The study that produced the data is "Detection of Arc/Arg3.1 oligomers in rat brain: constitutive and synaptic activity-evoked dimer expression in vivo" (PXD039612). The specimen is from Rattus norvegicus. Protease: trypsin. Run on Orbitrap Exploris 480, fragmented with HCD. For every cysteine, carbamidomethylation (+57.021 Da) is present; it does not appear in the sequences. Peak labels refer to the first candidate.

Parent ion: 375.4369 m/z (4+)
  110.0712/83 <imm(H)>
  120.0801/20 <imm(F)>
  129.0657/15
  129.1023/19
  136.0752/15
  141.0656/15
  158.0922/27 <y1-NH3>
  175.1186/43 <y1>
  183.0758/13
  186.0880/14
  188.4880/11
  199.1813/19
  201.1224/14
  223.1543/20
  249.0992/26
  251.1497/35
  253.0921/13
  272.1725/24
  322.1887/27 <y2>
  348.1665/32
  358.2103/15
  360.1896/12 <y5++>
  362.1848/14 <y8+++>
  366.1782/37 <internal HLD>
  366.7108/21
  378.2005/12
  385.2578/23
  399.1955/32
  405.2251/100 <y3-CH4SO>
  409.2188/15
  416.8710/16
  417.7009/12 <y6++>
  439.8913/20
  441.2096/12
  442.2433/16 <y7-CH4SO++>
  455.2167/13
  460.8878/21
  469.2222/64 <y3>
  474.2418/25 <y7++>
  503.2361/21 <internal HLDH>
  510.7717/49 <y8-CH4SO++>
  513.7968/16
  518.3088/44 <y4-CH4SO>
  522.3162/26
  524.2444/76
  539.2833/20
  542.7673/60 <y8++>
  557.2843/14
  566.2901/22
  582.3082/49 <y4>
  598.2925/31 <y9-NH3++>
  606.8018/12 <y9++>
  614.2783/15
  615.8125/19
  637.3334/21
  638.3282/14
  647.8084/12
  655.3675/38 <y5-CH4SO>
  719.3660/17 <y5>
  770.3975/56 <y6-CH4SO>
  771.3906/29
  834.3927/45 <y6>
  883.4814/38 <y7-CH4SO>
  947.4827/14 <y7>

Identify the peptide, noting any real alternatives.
{"TNAQHLDHIM[+15.9949]FR": 0.99}